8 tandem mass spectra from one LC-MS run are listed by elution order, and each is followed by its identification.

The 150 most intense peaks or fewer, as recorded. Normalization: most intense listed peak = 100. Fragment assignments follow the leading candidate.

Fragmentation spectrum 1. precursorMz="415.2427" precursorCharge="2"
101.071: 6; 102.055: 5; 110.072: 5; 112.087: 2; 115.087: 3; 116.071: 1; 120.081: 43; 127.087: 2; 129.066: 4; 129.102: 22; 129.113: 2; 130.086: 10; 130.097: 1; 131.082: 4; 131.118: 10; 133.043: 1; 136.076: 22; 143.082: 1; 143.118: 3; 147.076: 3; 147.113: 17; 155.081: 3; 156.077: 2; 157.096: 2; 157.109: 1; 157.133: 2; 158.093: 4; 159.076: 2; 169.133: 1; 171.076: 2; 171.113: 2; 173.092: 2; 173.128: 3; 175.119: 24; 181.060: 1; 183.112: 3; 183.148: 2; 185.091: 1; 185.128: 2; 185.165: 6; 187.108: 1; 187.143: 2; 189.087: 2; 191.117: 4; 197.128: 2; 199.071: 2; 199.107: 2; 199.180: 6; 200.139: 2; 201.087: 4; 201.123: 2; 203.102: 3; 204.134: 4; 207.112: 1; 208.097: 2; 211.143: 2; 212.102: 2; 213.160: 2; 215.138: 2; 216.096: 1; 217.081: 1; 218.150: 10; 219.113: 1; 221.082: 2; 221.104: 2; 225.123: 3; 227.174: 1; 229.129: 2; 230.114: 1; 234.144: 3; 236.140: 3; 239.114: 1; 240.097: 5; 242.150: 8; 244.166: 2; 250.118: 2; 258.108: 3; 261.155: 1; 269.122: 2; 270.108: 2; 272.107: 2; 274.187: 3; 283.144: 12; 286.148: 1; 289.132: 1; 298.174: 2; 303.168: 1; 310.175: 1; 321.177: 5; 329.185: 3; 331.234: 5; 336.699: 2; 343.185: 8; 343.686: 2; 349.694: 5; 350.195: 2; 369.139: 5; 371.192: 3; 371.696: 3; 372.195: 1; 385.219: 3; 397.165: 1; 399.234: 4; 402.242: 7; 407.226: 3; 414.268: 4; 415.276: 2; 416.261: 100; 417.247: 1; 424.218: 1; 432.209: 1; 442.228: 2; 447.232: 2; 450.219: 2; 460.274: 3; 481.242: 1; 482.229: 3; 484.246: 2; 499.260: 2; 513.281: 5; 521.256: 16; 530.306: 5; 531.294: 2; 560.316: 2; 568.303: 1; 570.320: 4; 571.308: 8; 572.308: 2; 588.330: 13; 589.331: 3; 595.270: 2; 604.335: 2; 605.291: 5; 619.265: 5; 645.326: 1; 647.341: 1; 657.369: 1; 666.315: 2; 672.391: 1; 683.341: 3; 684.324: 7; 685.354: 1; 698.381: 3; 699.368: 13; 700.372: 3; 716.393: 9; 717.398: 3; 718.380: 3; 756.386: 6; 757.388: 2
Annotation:
101.071: immonium Q
102.055: immonium E
129.102: y1-H2O
130.086: y1-NH3
147.113: y1
200.139: y2-H2O
201.123: y2-NH3
218.150: y2
225.123: b2-NH3
242.150: b2
331.234: y3
349.694: y6-H2O++
350.195: y6-H2O++ isotope
371.192: QEL internal
372.195: QEL internal isotope
442.228: QELA internal
460.274: y4
481.242: b4-H2O
482.229: b4-NH3
570.320: y5-H2O
571.308: y5-NH3
572.308: y5-NH3 isotope
588.330: y5
589.331: y5 isotope
698.381: y6-H2O
699.368: y6-NH3
700.372: y6-NH3 isotope
716.393: y6
717.398: y6 isotope
Best match: IQQELAK (90%)
Modifications: none | Monoisotopic mass: 828.4705 Da | Precursor mass error: +0.4 ppm

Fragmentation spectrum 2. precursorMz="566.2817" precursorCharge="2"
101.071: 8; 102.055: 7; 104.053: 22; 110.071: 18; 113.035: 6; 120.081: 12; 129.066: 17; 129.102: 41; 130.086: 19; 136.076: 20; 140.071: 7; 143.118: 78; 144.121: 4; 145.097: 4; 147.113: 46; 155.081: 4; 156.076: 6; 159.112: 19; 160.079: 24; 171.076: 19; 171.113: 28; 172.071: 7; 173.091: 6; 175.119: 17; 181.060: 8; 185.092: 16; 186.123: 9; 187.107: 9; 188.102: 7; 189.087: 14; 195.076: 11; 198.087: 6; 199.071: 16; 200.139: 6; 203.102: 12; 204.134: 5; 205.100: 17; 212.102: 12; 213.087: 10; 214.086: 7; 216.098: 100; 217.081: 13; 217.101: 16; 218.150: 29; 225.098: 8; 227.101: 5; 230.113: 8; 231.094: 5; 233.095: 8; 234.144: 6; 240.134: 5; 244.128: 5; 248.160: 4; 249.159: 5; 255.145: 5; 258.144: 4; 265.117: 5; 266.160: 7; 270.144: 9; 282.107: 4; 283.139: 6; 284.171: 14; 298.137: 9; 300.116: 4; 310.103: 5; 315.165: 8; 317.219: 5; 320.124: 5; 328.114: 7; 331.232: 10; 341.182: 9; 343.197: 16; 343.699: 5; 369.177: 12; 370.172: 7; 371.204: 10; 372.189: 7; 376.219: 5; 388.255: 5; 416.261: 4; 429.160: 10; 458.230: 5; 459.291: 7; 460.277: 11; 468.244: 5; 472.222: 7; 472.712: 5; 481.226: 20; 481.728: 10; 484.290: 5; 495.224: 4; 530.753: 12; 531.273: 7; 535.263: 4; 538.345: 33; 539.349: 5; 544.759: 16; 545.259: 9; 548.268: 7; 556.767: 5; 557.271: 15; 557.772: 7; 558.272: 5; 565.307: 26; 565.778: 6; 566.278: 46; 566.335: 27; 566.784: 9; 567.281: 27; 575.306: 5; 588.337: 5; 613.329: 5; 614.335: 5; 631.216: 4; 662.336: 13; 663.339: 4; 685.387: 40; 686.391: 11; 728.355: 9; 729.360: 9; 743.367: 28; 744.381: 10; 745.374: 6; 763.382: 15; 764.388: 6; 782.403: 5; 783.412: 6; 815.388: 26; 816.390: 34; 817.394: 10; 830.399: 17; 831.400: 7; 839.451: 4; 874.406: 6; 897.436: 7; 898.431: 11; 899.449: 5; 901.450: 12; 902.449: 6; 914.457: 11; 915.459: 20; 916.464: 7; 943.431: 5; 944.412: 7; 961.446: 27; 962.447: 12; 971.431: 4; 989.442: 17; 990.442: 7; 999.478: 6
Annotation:
102.055: a1
129.102: y1-H2O
130.086: y1-NH3
147.113: y1
200.139: y2-H2O
203.102: a2
213.087: b2-H2O
218.150: y2
231.094: b2
317.219: y3
328.114: b3-H2O
343.197: y7++
343.699: y7++ isotope
388.255: y4
429.160: b4-H2O
459.291: y5
557.271: precursor-H2O++
557.772: precursor-H2O++ isotope
558.272: precursor-H2O++ 2nd isotope
566.278: precursor++
566.784: precursor++ isotope
588.337: y6
685.387: y7
686.391: y7 isotope
Best match: ETDTPEAAVAK (99%)
Modifications: none | Monoisotopic mass: 1130.5455 Da | Precursor mass error: +2.9 ppm | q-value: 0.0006

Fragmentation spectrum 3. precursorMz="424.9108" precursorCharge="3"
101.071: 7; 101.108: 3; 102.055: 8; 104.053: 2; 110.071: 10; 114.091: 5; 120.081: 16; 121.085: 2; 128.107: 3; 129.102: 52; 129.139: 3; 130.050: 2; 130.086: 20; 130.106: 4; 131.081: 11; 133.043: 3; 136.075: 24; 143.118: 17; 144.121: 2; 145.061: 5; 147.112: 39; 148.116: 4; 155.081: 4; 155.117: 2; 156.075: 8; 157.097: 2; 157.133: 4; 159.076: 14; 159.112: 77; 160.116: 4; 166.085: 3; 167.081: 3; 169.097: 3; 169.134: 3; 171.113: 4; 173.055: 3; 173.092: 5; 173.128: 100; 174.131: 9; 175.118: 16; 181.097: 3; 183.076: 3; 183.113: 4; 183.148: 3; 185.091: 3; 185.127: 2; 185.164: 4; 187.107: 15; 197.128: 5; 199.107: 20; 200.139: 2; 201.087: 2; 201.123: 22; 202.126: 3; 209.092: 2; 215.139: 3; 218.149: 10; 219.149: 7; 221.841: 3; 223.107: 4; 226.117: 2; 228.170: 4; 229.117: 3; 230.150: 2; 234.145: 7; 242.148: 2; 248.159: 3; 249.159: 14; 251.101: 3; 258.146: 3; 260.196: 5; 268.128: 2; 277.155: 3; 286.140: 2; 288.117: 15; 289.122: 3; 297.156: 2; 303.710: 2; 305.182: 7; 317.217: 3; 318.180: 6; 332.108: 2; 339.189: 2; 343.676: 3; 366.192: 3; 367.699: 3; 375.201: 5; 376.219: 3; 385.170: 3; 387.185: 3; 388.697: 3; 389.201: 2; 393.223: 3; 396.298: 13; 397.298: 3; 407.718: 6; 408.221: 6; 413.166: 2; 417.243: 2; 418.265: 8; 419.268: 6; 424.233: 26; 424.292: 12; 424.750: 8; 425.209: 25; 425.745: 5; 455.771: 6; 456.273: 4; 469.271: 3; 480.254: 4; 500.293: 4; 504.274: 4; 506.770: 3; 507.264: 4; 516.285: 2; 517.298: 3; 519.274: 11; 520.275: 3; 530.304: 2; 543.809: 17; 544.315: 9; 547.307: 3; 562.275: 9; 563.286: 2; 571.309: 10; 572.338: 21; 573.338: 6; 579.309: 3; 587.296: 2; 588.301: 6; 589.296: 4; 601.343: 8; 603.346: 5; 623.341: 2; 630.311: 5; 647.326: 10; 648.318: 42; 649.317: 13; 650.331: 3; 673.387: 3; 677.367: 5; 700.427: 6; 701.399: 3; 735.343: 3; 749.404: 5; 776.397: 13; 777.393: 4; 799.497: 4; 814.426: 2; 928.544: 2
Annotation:
101.108: immonium K
102.055: immonium E
129.102: y1-H2O
130.086: y1-NH3
147.112: y1
148.116: y1 isotope
159.112: a2
160.116: a2 isotope
169.097: b2-H2O
187.107: b2
200.139: y2-H2O
201.123: y2-NH3
202.126: y2-NH3 isotope
218.149: y2
258.146: VSA internal
288.117: SAE internal
289.122: SAE internal isotope
305.182: y3
376.219: y4
387.185: VSAE internal
424.292: VKPV internal
455.771: y9-H2O++
456.273: y9-H2O++ isotope
500.293: y10++
543.809: y11++
544.315: y11++ isotope
572.338: y6
573.338: y6 isotope
700.427: y7
799.497: y8
928.544: y9
Best match: SVSAEVKPVASAK (99%)
Modifications: none | Monoisotopic mass: 1271.7085 Da | Precursor mass error: +1.6 ppm | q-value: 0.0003

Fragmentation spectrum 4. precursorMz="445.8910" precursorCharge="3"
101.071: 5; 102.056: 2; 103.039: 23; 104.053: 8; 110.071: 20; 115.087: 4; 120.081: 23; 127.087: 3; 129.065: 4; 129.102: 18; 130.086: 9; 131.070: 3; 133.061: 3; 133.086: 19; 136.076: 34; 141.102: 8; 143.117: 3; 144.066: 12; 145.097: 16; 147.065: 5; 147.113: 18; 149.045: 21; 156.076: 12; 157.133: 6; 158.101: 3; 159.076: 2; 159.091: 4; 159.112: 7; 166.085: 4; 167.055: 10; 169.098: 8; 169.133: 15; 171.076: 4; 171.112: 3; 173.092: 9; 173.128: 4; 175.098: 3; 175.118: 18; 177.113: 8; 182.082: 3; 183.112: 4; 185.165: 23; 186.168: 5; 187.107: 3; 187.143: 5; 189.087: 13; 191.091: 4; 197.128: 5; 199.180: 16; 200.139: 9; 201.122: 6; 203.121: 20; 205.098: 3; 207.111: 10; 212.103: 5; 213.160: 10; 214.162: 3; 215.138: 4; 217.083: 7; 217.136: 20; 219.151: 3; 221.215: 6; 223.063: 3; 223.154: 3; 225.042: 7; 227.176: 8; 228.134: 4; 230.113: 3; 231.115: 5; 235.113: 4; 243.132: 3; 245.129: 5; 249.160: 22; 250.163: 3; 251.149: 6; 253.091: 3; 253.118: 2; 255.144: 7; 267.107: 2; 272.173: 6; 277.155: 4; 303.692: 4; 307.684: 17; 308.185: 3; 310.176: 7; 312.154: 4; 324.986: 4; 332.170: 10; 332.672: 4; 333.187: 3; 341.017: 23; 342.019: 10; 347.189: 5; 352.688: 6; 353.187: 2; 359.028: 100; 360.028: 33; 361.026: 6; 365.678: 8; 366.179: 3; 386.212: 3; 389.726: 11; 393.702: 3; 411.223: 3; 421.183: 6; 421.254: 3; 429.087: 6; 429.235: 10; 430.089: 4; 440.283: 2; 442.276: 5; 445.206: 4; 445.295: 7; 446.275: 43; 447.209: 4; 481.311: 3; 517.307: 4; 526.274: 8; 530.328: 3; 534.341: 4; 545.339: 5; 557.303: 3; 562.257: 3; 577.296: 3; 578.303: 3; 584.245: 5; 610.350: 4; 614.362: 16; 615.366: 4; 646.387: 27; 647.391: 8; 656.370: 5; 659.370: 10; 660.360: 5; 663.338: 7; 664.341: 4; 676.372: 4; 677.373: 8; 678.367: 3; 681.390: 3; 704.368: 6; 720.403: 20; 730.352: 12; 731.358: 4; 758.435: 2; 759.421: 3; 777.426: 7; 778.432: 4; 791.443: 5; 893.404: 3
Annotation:
110.071: immonium H
129.102: y1-H2O
130.086: y1-NH3
136.076: immonium Y
147.113: y1
189.087: a2
217.083: b2
310.176: y2
312.154: b3-H2O
365.678: y6++
366.179: y6++ isotope
562.257: y4
730.352: y6
731.358: y6 isotope
Best match: DTLIYPAHDYK (90%)
Modifications: none | Monoisotopic mass: 1334.6507 Da | Precursor mass error: +0.4 ppm | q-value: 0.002
Likely co-fragmented peptide: TAGEIVFR (2+), giving b2 173.092, y1 175.118, b3 230.113, y3 421.254, y4 534.341, y6 720.403, y7 791.443

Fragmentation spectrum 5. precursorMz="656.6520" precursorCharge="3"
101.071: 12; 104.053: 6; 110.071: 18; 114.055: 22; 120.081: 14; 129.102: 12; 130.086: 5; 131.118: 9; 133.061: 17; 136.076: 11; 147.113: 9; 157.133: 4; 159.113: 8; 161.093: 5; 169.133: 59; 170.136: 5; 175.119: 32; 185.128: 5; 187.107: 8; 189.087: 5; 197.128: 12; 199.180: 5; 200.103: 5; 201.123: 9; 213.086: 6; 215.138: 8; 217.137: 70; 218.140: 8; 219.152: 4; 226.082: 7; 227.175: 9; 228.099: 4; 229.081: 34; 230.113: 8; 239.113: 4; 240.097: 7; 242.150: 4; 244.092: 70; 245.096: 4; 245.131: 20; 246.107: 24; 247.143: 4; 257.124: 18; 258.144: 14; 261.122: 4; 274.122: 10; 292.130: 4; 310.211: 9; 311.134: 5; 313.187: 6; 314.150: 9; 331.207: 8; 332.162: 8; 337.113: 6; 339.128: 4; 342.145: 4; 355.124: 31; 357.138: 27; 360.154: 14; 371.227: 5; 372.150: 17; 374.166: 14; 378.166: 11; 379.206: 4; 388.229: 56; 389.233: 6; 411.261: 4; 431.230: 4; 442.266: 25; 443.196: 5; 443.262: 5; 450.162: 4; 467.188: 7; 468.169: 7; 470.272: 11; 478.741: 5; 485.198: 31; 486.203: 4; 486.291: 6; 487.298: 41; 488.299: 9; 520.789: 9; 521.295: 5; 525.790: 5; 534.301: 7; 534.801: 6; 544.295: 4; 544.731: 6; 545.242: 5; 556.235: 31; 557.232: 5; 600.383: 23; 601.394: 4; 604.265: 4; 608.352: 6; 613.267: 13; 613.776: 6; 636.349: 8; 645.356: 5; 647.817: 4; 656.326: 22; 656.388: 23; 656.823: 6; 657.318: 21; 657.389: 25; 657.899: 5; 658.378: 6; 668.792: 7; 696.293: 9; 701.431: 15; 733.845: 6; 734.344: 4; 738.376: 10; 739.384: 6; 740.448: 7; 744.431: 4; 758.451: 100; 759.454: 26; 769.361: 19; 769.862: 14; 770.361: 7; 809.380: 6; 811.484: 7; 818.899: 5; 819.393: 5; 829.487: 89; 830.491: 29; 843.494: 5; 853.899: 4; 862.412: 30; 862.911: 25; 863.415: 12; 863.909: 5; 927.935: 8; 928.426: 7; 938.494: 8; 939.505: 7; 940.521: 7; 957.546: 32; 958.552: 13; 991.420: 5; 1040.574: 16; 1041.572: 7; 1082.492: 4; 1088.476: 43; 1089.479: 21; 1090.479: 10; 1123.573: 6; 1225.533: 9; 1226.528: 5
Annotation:
101.071: immonium Q
104.053: immonium M
110.071: immonium H
175.119: y1
217.137: a2
218.140: a2 isotope
245.131: b2
314.150: b3-H2O
332.162: b3
431.230: b4
604.265: y10-H2O++
613.267: y10++
668.792: y11-NH3++
733.845: y12++
734.344: y12++ isotope
769.361: y13++
769.862: y13++ isotope
770.361: y13++ 2nd isotope
818.899: y14++
819.393: y14++ isotope
853.899: y15-NH3++
862.412: y15++
862.911: y15++ isotope
863.415: y15++ 2nd isotope
863.909: y15++ 3rd isotope
927.935: y16++
991.420: y8
1088.476: y9
1089.479: y9 isotope
1090.479: y9 2nd isotope
1225.533: y10
1226.528: y10 isotope
Best match: IMSVAIQHPGNNEELC(cam)R (99%)
Modifications: carbamidomethylation on C16 | Monoisotopic mass: 1966.9353 Da | Precursor mass error: -0.6 ppm | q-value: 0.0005

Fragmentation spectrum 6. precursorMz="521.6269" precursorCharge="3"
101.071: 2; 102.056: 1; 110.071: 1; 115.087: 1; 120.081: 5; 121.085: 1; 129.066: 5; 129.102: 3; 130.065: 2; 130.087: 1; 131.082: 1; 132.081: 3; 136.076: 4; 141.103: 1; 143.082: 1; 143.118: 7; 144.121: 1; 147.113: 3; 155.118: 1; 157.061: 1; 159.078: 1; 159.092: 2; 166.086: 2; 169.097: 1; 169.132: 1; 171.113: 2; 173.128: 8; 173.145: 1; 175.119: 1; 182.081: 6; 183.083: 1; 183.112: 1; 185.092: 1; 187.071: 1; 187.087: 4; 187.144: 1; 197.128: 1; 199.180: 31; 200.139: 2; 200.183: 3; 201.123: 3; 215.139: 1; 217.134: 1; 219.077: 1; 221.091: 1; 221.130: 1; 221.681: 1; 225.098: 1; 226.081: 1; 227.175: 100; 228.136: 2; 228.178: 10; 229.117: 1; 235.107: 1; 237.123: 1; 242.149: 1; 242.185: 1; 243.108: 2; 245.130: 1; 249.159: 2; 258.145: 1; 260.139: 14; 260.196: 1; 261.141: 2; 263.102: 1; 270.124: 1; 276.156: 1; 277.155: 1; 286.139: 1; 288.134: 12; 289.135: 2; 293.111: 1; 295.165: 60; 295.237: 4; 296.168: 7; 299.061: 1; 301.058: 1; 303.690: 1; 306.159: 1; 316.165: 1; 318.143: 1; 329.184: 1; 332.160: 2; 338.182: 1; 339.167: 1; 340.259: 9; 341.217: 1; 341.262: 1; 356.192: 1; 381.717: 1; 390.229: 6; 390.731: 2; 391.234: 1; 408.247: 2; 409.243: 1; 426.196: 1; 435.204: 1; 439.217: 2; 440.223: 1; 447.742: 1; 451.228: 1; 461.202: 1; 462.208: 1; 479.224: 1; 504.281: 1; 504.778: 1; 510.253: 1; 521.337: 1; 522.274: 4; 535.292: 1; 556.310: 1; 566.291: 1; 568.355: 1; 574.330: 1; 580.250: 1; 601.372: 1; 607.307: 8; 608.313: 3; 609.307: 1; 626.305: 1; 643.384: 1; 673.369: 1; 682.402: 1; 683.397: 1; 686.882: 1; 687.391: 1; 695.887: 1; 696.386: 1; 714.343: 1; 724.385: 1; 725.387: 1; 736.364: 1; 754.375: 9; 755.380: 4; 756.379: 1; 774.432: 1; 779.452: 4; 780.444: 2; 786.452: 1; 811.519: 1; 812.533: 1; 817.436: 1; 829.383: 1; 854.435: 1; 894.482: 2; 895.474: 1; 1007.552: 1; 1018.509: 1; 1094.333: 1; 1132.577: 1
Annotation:
101.071: immonium Q
129.102: y1-H2O
130.087: y1-NH3
147.113: y1
171.113: y3++
173.128: a2
183.112: b2-H2O
201.123: b2
249.159: y4++
329.184: b3
341.217: y3
381.717: y7-NH3++
390.229: y7++
390.731: y7++ isotope
391.234: y7++ 2nd isotope
426.196: b4-NH3
447.742: y8++
504.281: y9++
504.778: y9++ isotope
556.310: b5
568.355: y5
673.369: y12-NH3++
682.402: y6
779.452: y7
894.482: y8
1007.552: y9
Best match: SLQNLIDPNARPPK (90%)
Modifications: none | Monoisotopic mass: 1561.8576 Da | Precursor mass error: +0.8 ppm | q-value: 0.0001

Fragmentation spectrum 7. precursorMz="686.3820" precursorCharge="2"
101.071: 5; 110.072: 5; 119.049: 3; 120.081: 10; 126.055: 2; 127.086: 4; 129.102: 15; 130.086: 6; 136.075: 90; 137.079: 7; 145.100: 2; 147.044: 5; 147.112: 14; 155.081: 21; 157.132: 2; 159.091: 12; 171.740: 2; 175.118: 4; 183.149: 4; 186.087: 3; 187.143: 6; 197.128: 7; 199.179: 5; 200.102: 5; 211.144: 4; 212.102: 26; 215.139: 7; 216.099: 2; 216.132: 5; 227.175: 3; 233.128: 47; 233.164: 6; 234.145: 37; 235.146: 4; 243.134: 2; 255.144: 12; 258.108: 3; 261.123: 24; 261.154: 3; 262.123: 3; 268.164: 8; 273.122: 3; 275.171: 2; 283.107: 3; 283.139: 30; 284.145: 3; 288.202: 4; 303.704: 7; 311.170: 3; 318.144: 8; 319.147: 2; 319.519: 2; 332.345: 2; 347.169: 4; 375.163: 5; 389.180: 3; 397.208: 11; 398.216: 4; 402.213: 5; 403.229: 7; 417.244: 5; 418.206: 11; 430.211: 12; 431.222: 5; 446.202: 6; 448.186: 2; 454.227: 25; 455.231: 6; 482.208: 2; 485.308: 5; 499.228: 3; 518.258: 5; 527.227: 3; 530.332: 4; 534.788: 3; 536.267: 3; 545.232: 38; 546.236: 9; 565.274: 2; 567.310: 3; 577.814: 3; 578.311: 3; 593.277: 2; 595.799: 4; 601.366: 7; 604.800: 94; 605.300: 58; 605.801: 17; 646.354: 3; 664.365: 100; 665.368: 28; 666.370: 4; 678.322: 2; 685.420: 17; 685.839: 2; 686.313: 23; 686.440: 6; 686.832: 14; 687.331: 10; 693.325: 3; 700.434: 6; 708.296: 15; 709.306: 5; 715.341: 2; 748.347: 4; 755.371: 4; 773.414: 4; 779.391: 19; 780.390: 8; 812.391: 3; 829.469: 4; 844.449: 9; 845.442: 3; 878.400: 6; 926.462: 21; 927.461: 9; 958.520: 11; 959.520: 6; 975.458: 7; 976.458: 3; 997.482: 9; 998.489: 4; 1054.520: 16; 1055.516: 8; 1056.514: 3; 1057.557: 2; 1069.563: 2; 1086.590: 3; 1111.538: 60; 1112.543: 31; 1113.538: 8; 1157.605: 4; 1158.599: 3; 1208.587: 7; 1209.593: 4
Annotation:
101.071: immonium Q
175.118: y1
187.143: a2
197.128: b2-H2O
215.139: b2
268.164: b3-H2O
288.202: y2
397.208: b4-NH3
417.244: y3
530.332: y4
534.788: y9-H2O++
601.366: y5
700.434: y6
829.469: y7
958.520: y8
959.520: y8 isotope
1157.605: y10
1158.599: y10 isotope
Best match: LTAQEEVALELR (90%)
Modifications: none | Monoisotopic mass: 1370.7405 Da | Precursor mass error: +6.5 ppm | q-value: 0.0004
Likely co-fragmented peptide: YPGGAFDPLGYSK (2+), giving y1 147.112, y2 234.145, b2 261.123, b3 318.144, b4 375.163, b5 446.202, y4 454.227, y5 567.310, y6 664.365, b7 708.296, y7 779.391, y8 926.462, b10 975.458, y10 1054.520, y11 1111.538, y12 1208.587

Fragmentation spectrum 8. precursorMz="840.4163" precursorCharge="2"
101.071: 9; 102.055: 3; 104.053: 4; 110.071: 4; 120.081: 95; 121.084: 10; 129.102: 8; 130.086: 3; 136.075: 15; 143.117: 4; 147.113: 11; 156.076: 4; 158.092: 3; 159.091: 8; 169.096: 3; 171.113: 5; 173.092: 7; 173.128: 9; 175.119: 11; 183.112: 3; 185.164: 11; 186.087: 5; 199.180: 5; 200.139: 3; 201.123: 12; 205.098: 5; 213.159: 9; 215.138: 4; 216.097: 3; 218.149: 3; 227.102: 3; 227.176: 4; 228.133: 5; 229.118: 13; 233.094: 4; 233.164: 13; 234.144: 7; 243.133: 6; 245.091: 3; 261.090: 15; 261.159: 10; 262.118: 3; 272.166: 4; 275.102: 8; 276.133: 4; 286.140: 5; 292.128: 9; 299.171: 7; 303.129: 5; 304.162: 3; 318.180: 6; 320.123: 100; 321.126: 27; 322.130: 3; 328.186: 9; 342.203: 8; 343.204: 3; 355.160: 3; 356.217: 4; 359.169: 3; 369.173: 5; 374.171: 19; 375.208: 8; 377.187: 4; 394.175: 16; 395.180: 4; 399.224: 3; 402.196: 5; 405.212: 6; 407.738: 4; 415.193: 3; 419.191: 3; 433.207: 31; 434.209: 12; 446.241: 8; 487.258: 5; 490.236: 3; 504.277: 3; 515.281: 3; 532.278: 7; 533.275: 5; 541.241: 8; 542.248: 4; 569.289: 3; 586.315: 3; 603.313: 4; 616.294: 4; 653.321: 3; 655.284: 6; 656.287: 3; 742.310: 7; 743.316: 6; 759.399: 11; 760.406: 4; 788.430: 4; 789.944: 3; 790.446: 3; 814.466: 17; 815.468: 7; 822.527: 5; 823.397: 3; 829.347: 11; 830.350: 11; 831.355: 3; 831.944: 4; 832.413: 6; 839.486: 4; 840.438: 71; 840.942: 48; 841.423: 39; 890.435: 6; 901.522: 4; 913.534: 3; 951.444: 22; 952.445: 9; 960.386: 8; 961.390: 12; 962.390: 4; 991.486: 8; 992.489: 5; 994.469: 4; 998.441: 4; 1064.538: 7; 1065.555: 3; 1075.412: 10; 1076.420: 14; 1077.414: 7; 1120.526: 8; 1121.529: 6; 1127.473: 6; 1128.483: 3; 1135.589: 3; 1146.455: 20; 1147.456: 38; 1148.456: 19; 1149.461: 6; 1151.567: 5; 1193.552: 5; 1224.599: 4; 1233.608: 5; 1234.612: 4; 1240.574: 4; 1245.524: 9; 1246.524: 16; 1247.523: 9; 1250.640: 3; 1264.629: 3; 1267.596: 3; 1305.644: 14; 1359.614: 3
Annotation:
101.071: immonium Q
102.055: immonium E
104.053: immonium M
129.102: y1-H2O
130.086: y1-NH3
136.075: immonium Y
147.113: y1
233.094: a2
261.090: b2
374.171: b3
419.191: y7-NH3++
487.258: b4
616.294: b5
951.444: y8
952.445: y8 isotope
1064.538: y9
1193.552: y10
Best match: MELIELPGYTQEEK (90%)
Modifications: none | Monoisotopic mass: 1678.8124 Da | Precursor mass error: +3.4 ppm | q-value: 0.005
Likely co-fragmented peptide: FLNALETMGGADQLAK (2+), giving y2 218.149, b2 261.159, b4 446.241, y8 759.399, y9 890.435, y10 991.486, y11 1120.526, y12 1233.608

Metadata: In terms of species, the sample is from Arabidopsis thaliana. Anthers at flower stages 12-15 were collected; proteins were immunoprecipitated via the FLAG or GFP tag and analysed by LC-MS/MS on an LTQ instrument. The sample: material: anthers; time: flower stage 12-15; genotype: QQS overexpression (35S:QQS-Flag); extract: anti-FLAG immunoprecipitation. Digestion enzyme: trypsin. Which instrument and fragmentation? LTQ and HCD.